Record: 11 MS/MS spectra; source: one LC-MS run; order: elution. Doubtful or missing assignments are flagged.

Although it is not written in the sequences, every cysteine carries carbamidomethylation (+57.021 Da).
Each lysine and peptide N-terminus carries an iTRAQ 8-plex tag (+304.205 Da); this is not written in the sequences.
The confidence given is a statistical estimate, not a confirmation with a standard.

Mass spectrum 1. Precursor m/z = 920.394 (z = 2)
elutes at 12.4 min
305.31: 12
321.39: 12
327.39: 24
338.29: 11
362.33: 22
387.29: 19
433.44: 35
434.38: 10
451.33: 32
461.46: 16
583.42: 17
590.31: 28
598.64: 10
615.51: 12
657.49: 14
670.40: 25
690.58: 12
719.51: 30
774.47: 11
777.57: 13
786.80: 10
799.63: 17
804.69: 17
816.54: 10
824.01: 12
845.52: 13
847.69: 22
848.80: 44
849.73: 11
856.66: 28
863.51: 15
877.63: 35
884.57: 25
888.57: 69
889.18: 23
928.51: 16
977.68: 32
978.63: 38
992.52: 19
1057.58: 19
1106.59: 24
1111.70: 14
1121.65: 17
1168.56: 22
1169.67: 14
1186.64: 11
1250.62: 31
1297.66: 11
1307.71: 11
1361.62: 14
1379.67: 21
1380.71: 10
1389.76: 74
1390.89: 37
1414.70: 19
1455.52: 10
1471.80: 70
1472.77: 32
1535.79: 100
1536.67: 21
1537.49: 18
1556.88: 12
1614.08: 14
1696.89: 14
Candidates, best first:
1. GVEEEEED(-18.01)GEM(+15.99)RE | 70%
2. GVEEEEEDGE(-18.01)M(+15.99)RE | 15%
Ions assigned (first sequence):
ion	m/z
y3	451.33
y7	863.51
y8	992.52
y9	1121.65
y10	1250.62
y11	1379.67
y11(2+)	690.58
b1	362.33
b2	461.46
b4	719.51
b6	977.68
b7	1106.59
b10	1389.76
y11-H2O	1361.62
a2	433.44
y11 M+1	1380.71
b10 M+1	1390.89

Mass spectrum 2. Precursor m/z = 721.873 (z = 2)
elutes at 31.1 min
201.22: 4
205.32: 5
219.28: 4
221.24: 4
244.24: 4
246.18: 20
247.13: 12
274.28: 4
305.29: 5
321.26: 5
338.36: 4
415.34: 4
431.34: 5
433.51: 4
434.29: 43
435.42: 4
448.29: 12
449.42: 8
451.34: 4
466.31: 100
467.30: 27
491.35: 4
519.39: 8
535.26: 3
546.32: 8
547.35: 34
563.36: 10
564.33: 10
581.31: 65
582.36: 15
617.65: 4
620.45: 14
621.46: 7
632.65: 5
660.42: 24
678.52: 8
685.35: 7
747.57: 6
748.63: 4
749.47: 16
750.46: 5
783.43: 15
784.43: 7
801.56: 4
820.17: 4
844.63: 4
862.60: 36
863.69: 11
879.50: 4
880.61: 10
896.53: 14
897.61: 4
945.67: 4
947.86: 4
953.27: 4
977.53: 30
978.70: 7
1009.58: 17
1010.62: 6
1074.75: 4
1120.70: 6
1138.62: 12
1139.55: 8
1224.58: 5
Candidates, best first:
1. ELISDN(+0.98)QYR | 99%
Mods: deamidation on N6
Chemical formula: C55[13C]7H99N16[15N]O22
Bond coverage: 7 of 8
Ions assigned:
ion	m/z
y2	338.36
y3	466.31
y4	581.31
y6	783.43
y7	896.53
y8	1009.58
b1	434.29
b2	547.35
b3	660.42
b4	747.57
b5	862.60
b6	977.53
y2-NH3	321.26
y3-H2O	448.29
y7-NH3	879.50
b5-H2O	844.63
a2	519.39
b1 M+1	435.42
y3 M+1	467.30
y4 M+1	582.36
b4 M+1	748.63
y6 M+1	784.43
b5 M+1	863.69
y7 M+1	897.61
b6 M+1	978.70
y8 M+1	1010.62

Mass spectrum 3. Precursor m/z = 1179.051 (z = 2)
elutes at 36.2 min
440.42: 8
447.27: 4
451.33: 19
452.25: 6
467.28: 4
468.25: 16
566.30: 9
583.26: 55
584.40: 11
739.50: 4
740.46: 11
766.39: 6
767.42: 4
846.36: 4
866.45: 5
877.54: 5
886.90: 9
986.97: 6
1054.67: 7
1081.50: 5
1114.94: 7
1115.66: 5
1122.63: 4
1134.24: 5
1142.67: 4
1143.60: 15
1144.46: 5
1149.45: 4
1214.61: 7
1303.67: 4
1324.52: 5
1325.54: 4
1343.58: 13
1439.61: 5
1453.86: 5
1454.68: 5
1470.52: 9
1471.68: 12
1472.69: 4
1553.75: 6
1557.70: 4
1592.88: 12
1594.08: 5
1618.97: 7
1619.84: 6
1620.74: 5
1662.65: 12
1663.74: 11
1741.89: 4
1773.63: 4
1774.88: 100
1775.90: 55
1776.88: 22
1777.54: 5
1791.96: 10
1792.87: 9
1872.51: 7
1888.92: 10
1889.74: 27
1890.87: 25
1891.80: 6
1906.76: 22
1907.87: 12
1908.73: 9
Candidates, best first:
1. YN(+0.98)GVFQECCQAEDK | 99%
Mods: deamidation on N2
Chemical formula: C86[13C]14H153N25[15N]2O34S2
Bond coverage: 10 of 13
Ions assigned:
ion	m/z
y1	451.33
y4	766.39
y6	1054.67
y7	1214.61
y8	1343.58
y9	1471.68
y12	1774.88
b1	468.25
b2	583.26
b4	739.50
b7	1143.60
b8	1303.67
b11	1662.65
b13	1906.76
y5-NH3	877.54
y9-NH3	1454.68
b12-H2O	1773.63
a1	440.42
a7	1115.66
y2 or b2-NH3	566.30
y13 or b13-NH3	1889.74
y1 M+1	452.25
b2 M+1	584.40
b7 M+1	1144.46
y9 M+1	1472.69
b11 M+1	1663.74
y12 M+1	1775.90
b13 M+1	1907.87

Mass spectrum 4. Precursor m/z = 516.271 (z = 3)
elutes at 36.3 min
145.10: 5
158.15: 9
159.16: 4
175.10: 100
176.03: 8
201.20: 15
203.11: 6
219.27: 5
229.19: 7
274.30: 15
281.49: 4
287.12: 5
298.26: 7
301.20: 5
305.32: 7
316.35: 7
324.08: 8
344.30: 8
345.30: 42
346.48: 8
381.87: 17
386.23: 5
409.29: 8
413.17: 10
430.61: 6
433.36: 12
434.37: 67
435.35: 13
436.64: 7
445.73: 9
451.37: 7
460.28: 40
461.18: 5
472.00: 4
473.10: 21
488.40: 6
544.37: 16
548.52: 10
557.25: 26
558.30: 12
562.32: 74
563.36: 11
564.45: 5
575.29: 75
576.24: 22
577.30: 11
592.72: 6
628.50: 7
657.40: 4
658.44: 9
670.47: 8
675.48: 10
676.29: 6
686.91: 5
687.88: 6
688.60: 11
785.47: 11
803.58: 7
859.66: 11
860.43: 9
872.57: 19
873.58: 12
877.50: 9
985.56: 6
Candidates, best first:
1. EQISD(-18.01)IDDAVR | 55%
2. EQISDID(-18.01)DAVR | 15%
3. EQIS(-18.01)DIDDAVR | 10%
Ions assigned (first sequence):
ion	m/z
y1	175.10
y2	274.30
y3	345.30
y4	460.28
y5	575.29
y6	688.60
y7	785.47
y8	872.57
y9	985.56
b1	434.37
b2	562.32
b3	675.48
b5	859.66
b10(2+)	686.91
y1-NH3	158.15
y6-H2O	670.47
y10-H2O(2+)	548.52
b3-H2O	657.40
b3-NH3	658.44
b9-H2O(2+)	628.50
b7(2+) or b2-H2O	544.37
y10(2+) or y5-H2O	557.25
b1 M+1	435.35
y4 M+1	461.18
b2 M+1	563.36
y5 M+1	576.24
y8 M+1	873.58

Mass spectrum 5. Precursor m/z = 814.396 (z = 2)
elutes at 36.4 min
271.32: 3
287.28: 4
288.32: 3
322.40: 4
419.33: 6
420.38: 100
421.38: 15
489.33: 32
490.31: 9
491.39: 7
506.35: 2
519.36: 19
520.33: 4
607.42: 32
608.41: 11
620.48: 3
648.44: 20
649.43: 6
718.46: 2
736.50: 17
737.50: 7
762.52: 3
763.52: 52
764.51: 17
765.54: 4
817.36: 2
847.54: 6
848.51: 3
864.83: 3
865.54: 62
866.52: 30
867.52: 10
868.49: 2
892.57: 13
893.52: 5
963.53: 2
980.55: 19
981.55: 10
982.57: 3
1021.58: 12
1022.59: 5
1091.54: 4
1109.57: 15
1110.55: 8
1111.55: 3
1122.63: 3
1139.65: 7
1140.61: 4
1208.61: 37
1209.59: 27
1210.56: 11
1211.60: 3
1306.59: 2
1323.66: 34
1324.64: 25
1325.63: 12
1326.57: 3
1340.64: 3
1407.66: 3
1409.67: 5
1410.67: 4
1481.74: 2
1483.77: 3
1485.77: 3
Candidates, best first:
1. DVEDEETW(+31.99)IR | 90%
Mods: dioxidation on W8
Chemical formula: C62[13C]7H106N17[15N]O27
Bond coverage: 8 of 9
Ions assigned:
ion	m/z
y2	288.32
y3	506.35
y4	607.42
y5	736.50
y6	865.54
y7	980.55
y8	1109.57
y9	1208.61
b1	420.38
b2	519.36
b3	648.44
b4	763.52
b5	892.57
b6	1021.58
b7	1122.63
b8	1340.64
y2-NH3	271.32
y3-NH3	489.33
y5-H2O	718.46
y6-H2O	847.54
y7-NH3	963.53
y8-H2O	1091.54
a3	620.48
b1 M+1	421.38
y3-NH3 M+1	490.31
b2 M+1	520.33
y4 M+1	608.41
b3 M+1	649.43
y5 M+1	737.50
b4 M+1	764.51
y6 M+1	866.52
b5 M+1	893.52
y7 M+1	981.55
b6 M+1	1022.59
y8 M+1	1110.55
y9 M+1	1209.59

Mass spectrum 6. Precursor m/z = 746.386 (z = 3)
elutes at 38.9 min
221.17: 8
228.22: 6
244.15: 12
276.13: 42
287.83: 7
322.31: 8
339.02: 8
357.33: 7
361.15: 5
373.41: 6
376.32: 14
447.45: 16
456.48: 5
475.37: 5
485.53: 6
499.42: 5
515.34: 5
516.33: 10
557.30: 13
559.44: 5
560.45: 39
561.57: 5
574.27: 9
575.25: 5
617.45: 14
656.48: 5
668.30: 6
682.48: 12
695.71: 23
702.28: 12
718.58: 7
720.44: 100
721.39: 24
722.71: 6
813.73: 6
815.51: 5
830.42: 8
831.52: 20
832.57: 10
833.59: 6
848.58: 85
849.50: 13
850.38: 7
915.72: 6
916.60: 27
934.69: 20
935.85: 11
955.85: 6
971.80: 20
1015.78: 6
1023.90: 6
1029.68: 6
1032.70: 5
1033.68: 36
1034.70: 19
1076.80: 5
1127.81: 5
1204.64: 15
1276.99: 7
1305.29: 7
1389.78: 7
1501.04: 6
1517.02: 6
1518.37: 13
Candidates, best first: no peptide assigned

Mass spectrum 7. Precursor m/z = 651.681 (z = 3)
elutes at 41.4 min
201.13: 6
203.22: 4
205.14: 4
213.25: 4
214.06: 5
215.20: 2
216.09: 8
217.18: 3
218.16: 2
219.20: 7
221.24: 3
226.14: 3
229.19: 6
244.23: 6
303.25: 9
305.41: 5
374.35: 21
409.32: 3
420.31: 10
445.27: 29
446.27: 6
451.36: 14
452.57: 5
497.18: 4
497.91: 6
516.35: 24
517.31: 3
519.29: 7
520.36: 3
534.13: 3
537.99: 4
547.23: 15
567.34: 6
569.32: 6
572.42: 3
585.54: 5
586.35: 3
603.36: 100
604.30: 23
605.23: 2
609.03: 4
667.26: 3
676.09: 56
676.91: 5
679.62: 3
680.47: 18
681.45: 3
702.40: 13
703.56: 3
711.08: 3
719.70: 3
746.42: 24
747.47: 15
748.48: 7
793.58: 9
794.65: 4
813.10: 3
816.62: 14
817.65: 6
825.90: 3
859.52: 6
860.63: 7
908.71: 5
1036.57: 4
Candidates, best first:
1. N(+0.98)FILDQTNVSAAAQR | 99%
Mods: deamidation on N1
Chemical formula: C77[13C]7H137N24[15N]O28
Bond coverage: 13 of 14
Ions assigned:
ion	m/z
y2	303.25
y3	374.35
y4	445.27
y5	516.35
y6	603.36
y7	702.40
y8	816.62
b1	420.31
b2	567.34
b3	680.47
b4	793.58
b5	908.71
b6	1036.57
b9(2+)	676.09
y4 M+1	446.27
y5 M+1	517.31
y6 M+1	604.30
b3 M+1	681.45
y7 M+1	703.56
b4 M+1	794.65
y8 M+1	817.65

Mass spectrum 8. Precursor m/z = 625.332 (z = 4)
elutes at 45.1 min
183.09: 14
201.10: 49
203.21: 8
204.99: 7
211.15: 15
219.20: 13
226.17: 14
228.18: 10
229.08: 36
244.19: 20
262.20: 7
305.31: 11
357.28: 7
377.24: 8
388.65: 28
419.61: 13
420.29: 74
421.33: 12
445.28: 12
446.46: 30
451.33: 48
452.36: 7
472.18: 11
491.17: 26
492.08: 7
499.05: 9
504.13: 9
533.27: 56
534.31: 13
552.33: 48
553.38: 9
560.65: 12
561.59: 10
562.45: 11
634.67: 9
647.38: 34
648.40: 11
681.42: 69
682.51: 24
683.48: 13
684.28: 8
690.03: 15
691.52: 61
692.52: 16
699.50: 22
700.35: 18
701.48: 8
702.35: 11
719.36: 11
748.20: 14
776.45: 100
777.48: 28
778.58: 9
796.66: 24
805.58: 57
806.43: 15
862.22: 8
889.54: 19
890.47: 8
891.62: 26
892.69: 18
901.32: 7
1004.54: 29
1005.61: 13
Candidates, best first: unknown

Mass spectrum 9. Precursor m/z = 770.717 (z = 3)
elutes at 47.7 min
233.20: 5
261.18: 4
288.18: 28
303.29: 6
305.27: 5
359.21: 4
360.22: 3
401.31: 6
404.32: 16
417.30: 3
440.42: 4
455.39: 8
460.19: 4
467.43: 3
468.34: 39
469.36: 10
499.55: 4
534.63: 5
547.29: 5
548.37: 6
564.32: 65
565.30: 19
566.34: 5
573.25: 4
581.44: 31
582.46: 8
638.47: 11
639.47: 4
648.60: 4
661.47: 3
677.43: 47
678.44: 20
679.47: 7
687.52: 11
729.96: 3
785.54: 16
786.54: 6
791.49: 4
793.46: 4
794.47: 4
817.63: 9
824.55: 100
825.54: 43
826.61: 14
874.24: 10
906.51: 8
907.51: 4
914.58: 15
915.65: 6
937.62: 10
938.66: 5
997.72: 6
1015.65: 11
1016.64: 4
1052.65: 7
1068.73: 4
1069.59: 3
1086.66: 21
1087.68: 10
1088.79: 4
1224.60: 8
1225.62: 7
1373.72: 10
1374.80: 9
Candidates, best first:
1. YIGFETAN(+0.98)GDIFICTQR | 95%
Mods: deamidation on N8
Chemical formula: C96[13C]7H156N25[15N]O32S
Bond coverage: 14 of 16
Ions assigned:
ion	m/z
y2	303.29
y3	404.32
y4	564.32
y5	677.43
y6	824.55
y7	937.62
y8	1052.65
y10	1224.60
y11(2+)	648.60
b1	468.34
b2	581.44
b3	638.47
b4	785.54
b5	914.58
b6	1015.65
b7	1086.66
b10	1373.72
b10(2+)	687.52
b12(2+)	817.63
b13(2+)	874.24
y4-NH3	547.29
a1	440.42
b1 M+1	469.36
y4 M+1	565.30
b2 M+1	582.46
y5 M+1	678.44
b4 M+1	786.54
y6 M+1	825.54
b5 M+1	915.65
y7 M+1	938.66
b6 M+1	1016.64
b7 M+1	1087.68
y10 M+1	1225.62
b10 M+1	1374.80

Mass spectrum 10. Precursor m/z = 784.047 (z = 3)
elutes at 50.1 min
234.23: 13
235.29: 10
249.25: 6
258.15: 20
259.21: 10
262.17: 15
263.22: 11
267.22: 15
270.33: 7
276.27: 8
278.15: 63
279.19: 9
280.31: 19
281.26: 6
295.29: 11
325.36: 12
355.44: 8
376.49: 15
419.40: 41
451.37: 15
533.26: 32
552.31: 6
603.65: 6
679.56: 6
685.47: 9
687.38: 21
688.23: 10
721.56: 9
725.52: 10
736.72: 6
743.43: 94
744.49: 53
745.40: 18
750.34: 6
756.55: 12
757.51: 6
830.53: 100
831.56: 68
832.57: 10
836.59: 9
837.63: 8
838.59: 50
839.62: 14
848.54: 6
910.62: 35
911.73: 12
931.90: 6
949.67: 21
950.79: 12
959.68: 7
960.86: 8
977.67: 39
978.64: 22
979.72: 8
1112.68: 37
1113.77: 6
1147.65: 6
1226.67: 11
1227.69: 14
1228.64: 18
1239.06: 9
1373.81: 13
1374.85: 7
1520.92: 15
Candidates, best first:
1. ATEN(+0.98)DIYNFFSPLNPM(+15.99)R | 80%
2. ATEN(+0.98)DIYNFFSPLNP(+15.99)MR | 15%
Ions assigned (first sequence):
ion	m/z
y3	419.40
y4	533.26
y4(2+)	267.22
y6	743.43
y7	830.53
y8	977.67
b1	376.49
b4	721.56
b5	836.59
b6	949.67
b7	1112.68
b8	1226.67
b9	1373.81
b9(2+)	687.38
b10	1520.92
y6-H2O	725.52
y8-H2O	959.68
y6 M+1	744.49
y7 M+1	831.56
b6 M+1	950.79
y8 M+1	978.64
b7 M+1	1113.77
b9 M+1	1374.85

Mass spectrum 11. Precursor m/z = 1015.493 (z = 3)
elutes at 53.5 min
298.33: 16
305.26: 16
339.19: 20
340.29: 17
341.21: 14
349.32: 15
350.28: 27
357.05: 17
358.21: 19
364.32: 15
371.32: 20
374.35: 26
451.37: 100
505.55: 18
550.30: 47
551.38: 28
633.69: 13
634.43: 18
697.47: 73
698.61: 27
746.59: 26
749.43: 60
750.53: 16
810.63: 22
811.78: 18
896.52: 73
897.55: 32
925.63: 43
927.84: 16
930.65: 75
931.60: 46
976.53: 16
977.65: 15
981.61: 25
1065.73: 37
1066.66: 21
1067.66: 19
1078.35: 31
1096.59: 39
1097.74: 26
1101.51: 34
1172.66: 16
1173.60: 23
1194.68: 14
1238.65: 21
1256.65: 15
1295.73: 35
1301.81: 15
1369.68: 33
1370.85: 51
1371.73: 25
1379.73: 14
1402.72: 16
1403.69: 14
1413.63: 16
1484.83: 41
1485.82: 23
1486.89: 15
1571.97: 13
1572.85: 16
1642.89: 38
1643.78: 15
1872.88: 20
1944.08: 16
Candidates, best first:
1. SIEDFLSCLDSATEACDIM(+31.99)VK | 85%
Mods: dioxidation on M19
Chemical formula: C114[13C]14H210N30[15N]2O46S3
Bond coverage: 13 of 20
Ions assigned:
ion	m/z
y1	451.37
y2	550.30
y6	1101.51
y7	1172.66
y8	1301.81
y9	1402.72
b3	634.43
b4	749.43
b5	896.52
b7	1096.59
b8	1256.65
b9	1369.68
b10	1484.83
b12	1642.89
b14	1872.88
b15	1944.08
b8-H2O	1238.65
a1	364.32
a6	981.61
b6(2+) or b2	505.55
b4 M+1	750.53
b5 M+1	897.55
b7 M+1	1097.74
y9 M+1	1403.69
b10 M+1	1485.82
b12 M+1	1643.78

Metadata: Taxon: Rattus rattus. Proteolytic enzyme: trypsin. The instrument in this experiment was LTQ Orbitrap Velos; ions were fragmented by CID. Fragment masses are of low resolution, good to about 0.5 m/z.